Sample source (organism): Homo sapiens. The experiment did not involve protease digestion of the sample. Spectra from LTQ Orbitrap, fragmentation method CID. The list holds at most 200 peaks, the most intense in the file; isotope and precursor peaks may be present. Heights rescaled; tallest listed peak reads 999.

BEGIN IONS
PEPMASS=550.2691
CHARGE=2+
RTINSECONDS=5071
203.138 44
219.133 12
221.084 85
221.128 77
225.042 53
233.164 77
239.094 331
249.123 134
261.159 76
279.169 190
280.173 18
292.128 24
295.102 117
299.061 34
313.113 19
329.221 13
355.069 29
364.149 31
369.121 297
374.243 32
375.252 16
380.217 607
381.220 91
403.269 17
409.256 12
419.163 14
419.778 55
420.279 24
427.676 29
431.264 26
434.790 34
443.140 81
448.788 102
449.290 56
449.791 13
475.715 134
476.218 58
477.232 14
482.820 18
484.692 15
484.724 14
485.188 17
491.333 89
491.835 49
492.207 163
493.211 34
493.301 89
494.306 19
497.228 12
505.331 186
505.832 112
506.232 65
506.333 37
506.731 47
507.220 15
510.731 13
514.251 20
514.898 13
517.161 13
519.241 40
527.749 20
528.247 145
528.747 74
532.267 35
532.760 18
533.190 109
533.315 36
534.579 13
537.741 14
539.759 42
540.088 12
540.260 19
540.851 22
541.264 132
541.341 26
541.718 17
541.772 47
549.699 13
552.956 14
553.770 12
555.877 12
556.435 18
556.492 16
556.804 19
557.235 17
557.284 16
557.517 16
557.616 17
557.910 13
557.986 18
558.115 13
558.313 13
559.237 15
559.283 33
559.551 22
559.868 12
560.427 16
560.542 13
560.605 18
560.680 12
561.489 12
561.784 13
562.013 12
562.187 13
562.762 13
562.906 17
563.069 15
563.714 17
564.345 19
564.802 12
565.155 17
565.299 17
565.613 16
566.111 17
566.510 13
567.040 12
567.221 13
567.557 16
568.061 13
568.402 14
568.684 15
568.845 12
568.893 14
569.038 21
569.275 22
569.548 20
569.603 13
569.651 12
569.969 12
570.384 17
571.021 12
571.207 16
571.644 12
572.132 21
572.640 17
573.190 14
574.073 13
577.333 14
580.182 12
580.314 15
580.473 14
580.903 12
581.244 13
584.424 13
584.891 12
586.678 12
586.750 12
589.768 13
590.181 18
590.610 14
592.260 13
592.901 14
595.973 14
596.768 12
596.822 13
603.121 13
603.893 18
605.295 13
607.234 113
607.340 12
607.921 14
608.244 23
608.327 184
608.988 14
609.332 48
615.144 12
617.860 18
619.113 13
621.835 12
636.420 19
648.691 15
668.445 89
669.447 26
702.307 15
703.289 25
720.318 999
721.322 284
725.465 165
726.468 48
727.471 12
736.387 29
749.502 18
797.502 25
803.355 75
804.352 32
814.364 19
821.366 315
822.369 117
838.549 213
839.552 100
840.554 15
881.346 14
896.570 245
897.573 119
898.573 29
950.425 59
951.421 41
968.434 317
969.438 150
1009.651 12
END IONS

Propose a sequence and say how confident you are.
AEYQDLTFL - 99%

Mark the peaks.
221.128 internal TF-CO; 249.123 internal TF; 279.169 y2; 280.173 y2 M+1; 292.128 internal YQ; 364.149 b3; 380.217 y3; 381.220 y3 M+1; 477.232 internal DLTF; 492.207 b4; 493.211 b4 M+1; 493.301 y4; 494.306 y4 M+1; 541.264 precursor-H2O++; 607.234 b5; 608.244 b5 M+1; 608.327 y5; 609.332 y5 M+1; 702.307 b6-H2O; 703.289 b6-NH3; 720.318 b6; 721.322 b6 M+1; 736.387 y6; 803.355 b7-H2O; 804.352 b7-H2O M+1; 821.366 b7; 822.369 b7 M+1; 950.425 b8-H2O; 951.421 b8-H2O M+1; 968.434 b8; 969.438 b8 M+1
Likely co-fragmented peptide: FLLGPRLVLA [z=2] - 203.138 y2; 261.159 b2; 374.243 b3; 431.264 b4; 668.445 y6; 725.465 y7; 797.502 b7; 838.549 y8; 896.570 b8; 1009.651 b9